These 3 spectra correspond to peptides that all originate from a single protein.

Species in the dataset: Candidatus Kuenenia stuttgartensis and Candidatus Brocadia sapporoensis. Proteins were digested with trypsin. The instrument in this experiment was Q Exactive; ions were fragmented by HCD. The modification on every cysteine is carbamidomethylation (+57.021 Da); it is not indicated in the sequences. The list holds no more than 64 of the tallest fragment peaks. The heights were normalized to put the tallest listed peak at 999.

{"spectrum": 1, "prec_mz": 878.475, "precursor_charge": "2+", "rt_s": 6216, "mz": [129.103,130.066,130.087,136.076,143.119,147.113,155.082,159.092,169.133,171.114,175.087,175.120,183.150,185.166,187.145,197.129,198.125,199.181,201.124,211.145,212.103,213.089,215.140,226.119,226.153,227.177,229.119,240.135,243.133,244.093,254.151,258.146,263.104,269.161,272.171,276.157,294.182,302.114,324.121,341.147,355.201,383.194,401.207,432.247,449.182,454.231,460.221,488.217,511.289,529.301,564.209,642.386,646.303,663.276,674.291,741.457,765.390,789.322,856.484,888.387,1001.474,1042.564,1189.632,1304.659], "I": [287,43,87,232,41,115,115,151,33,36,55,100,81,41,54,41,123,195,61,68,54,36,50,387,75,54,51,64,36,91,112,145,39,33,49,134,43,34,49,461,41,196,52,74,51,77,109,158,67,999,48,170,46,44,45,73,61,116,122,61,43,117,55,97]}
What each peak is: y1 +K (147.113), y2 +E (276.157), y4 +GV (432.247), y5 +P (529.301), y6 +L (642.386), y7 +V (741.457), y8 +D (856.484), y9 +W (1042.564), y10 +F (1189.632), y11 +D (1304.659), y13²⁺ +PQ (765.390), b2 +IL (227.177), y1-H2O (129.103), y1-NH3 (130.087), y2-H2O (258.146), y5-H2O (511.289), a2 (199.181), internal PGV (254.151), internal PQD (341.147), internal PGVE (383.194), internal DFW (449.182), internal LPQD (454.231), internal PQDF (488.217), internal DFWD (564.209), internal PQDFWD (789.322), imm. W (159.092)
Sequence: ILPQDFWDVLPGVEK
Estimated confidence: confident
Lower-ranked matches: none in contention

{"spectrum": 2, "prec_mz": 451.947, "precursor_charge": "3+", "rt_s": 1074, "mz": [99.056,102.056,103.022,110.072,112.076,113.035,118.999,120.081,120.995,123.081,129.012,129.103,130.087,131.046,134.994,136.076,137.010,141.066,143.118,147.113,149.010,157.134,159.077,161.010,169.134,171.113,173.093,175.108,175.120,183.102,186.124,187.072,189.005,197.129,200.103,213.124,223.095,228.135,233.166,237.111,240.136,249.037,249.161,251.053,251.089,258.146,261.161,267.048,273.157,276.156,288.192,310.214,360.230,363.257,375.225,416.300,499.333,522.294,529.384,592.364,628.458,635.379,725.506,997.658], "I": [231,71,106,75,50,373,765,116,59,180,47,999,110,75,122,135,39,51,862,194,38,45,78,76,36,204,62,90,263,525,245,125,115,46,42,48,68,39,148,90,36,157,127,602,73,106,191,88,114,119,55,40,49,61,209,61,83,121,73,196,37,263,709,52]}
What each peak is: y1 +R (175.120), y3 +LK (416.300), y4 +I (529.384), y5 +V (628.458), y6 +P (725.506), y6²⁺ (363.257), y9 +SGK (997.658), y9²⁺ (499.333), y11²⁺ +GE (592.364), b2 +AV (171.113), b3 +G (228.135), a2 (143.118), internal SGK (273.157), internal PVI (310.214), imm. E (102.056)
Sequence: AVGESGKPVILKR
Estimated confidence: confident
Lower-ranked matches: none in contention

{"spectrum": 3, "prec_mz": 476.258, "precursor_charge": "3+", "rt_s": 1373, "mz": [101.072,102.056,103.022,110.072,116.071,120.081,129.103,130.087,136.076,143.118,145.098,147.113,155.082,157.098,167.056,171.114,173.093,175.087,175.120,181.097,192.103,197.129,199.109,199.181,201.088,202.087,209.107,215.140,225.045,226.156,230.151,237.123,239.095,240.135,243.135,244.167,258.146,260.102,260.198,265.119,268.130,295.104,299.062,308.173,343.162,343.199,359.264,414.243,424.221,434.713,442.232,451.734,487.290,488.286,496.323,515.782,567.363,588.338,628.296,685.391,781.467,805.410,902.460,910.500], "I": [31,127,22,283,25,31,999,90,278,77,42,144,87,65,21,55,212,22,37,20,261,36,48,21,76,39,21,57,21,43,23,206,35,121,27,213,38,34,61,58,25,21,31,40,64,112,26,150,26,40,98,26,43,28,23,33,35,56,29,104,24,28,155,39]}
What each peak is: y1 +K (147.113), y2 +L (260.198), y3 +V (359.264), y4 +H (496.323), y5 +A (567.363), y7 +DV (781.467), y8 +E (910.500), b2 +AE (201.088), y1-H2O (129.103), y1-NH3 (130.087), b6-H2O (628.296), a2 (173.093), imm. E (102.056), imm. H (110.072)
Sequence: AESTKEDVAHVLK
Estimated confidence: confident
Lower-ranked matches: none in contention

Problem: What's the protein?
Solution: Phospho-2-dehydro-3-deoxyheptonate aldolase (aroA, Q1Q3V0, Kuenenia stuttgartiensis).

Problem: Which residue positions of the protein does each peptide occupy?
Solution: AESTKEDVAHVLK (7-19), ILPQDFWDVLPGVEK (47-61), AVGESGKPVILKR (197-209).

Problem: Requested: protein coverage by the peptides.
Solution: Residue count: 41 covered of 338 total (12%).